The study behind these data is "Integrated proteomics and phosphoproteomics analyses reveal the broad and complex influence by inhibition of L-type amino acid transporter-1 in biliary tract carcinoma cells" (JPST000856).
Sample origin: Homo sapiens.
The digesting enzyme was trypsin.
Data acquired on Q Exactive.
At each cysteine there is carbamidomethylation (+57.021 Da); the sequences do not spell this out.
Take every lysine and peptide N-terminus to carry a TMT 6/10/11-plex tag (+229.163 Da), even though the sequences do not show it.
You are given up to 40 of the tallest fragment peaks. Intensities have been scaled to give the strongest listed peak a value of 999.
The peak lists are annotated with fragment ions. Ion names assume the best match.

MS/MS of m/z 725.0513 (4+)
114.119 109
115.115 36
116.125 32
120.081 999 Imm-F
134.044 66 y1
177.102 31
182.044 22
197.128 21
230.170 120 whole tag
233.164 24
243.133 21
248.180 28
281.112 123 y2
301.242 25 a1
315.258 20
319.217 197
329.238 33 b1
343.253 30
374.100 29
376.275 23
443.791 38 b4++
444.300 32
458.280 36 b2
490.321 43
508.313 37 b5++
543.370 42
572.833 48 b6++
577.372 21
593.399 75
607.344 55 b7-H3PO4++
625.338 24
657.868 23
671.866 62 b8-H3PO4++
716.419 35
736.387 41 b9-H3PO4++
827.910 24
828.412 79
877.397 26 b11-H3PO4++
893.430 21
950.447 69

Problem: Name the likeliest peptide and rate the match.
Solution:
- VEAKEES[Phospho]EES[Phospho]DEDM[Oxidation]GFGLFD: almost certain

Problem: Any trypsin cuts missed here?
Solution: 1 altogether: after K4.

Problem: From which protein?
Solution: Putative ribosomal protein uL10-like (RPLP0P6, Q8NHW5), residues 298 to 317; it is shared, with other genes numbering 1.

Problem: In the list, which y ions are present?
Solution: y1 and y2.

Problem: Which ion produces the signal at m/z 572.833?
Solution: The ion b6++ accounts for m/z 572.833: the first 6 residues (VEAKEE), charge 2+.